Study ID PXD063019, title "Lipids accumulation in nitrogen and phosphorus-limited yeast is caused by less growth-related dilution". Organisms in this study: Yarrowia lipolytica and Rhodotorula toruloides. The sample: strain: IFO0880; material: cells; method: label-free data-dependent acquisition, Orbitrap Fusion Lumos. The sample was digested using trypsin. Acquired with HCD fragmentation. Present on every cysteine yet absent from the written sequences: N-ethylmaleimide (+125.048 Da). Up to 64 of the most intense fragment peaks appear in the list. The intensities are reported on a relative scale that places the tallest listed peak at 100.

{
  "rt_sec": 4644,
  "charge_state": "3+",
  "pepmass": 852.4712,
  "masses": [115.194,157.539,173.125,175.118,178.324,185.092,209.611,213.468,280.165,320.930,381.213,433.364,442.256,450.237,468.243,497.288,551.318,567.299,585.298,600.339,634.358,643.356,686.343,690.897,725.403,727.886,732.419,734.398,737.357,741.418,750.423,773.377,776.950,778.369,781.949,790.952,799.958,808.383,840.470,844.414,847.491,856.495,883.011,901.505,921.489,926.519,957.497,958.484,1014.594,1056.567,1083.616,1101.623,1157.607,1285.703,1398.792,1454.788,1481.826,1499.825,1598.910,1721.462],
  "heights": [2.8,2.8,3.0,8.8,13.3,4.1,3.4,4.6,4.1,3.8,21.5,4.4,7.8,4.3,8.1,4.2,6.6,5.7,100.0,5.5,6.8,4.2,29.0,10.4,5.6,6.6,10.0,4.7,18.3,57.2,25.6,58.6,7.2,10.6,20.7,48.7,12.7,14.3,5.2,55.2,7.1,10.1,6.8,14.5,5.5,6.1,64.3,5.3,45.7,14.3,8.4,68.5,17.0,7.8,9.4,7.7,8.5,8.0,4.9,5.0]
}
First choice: RTLTQSLTLSPSLTVLASTPPTDR 0.99
Molecular formula: C110H191N31O38
Bond coverage: 13 of 23
Species: Rhodotorula toruloides
Order taken from the database: R1-Q5, S6-T8, P11-S12, P20-D23
Fragment annotation:
y1 +R 175.12
y5 585.30
y6 +T 686.34
y7 +S 773.38
y8 +A 844.41
y9 +L 957.50
y10 +V 1056.57
y11 +T 1157.61
y14 +PSL 1454.79
y14^2 727.89
b5 600.34
b8 +SLT 901.51
b9 +L 1014.59
b10 +S 1101.62
b10^2 551.32
b12 +PS 1285.70
b12^2 643.36
b13 +L 1398.79
b14 +T 1499.83
b14^2 750.42
b15 +V 1598.91
b15^2 799.96
b16^2 +L 856.50
b8-H2O^2 442.26
b10-H2O 1083.62
b12-H2O^2 634.36
b13-H2O^2 690.90
b14-H2O 1481.83
b14-H2O^2 741.42
b15-H2O^2 790.95
b16-H2O^2 847.49
b17-H2O^2 883.01
b18-H2O^2 926.52
int(SP) 185.09